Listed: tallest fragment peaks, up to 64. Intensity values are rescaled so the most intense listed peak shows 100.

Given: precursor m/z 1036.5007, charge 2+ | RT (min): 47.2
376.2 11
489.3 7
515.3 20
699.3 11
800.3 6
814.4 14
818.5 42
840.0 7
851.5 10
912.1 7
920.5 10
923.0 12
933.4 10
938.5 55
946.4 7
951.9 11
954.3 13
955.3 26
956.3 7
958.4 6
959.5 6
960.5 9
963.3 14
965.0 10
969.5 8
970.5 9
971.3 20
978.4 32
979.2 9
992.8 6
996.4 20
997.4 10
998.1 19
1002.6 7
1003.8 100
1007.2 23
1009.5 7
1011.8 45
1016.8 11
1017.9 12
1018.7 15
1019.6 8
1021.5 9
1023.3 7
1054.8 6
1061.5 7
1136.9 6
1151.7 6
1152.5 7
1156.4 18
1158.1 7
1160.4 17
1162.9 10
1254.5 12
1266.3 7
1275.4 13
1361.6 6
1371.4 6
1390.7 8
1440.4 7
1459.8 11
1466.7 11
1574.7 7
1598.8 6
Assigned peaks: 376.2 -> y1+; 489.3 -> y2+; 818.5 -> y5+; 933.4 -> y6+; 1061.5 -> y7+; 1390.7 -> y10+; 515.3 -> b3+; 1254.5 -> b9+; 1459.8 -> y11-H3PO4+; 1574.7 -> y12-H3PO4+; 699.3 -> b5-H3PO4+; 814.4 -> b6-H3PO4+; 1156.4 -> b9-H3PO4+; 1598.8 -> b13-H3PO4+
Rank 1: (+229.16)-GIDS(+79.97)DDVQDNSQLK(+229.16) - confident, 99%
Molecular formula: C77[13C]8H141N20[15N]2O35P; Protein match: ATPase family AAA domain-containing protein 5 (ATAD5, Q96QE3); Protein positions: 611-624; Taxon: Homo sapiens; Order not fixed by the main ion series: G1-D3, D5-V7, N10-Q12

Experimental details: Source species: Homo sapiens. Sample details: strain: HEK293T; material: cells; extract: phosphopeptide enrichment (Fe-NTA); fraction: 3. Proteolysis: trypsin. The measurements used Orbitrap Fusion Lumos as the mass spectrometer and CID for fragmentation. Expect fragment mass errors of up to 0.5 m/z.